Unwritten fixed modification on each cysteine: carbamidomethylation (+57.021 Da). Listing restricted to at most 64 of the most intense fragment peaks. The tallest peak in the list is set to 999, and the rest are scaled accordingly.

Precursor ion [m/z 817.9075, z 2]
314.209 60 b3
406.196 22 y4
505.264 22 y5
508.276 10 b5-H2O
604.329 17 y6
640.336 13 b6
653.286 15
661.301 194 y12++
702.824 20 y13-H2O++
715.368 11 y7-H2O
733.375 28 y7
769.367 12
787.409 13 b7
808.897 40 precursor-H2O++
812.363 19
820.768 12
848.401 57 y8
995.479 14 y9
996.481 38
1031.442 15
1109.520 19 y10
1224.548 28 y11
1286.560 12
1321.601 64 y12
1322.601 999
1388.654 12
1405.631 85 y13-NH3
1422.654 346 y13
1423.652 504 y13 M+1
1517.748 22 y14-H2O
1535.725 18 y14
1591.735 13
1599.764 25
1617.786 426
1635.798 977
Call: VLTPDNFDEVVDGSK (confidence 99%)
Modifications: none | Formula: C71H111N17O27 | Bond coverage: 11 of 14 | Precursor neutral mass: 1633.800 Da

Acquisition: Origin (species): Phytophthora nicotianae. Sample conditions: material: zoospore flagella membrane fraction; time: zoospore stage; medium: V8 liquid medium, then 2% water agar for 7 days, zoospores released in water; extract: membrane-enriched (Mem-PER), SDS-PAGE gel band in-gel tryptic digest. Enzyme used for proteolysis: trypsin. The mass spectrometer used for acquisition was timsTOF Pro.